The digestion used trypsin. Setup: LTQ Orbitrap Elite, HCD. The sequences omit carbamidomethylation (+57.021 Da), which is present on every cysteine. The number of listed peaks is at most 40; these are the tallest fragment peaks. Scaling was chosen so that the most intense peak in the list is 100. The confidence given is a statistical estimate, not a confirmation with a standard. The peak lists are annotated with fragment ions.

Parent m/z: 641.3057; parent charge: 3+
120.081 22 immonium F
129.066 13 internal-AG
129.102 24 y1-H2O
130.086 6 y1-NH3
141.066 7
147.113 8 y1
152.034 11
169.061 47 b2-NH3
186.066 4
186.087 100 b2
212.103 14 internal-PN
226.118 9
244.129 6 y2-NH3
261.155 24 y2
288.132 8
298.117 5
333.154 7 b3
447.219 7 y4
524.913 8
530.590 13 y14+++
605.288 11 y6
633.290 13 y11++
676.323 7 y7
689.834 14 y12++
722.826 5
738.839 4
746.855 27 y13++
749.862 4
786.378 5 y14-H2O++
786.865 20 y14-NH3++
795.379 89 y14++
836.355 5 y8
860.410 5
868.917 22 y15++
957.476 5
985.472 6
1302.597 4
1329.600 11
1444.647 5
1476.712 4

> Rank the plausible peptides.
* GQFPNLCRLCAGTGENK, very high, 99%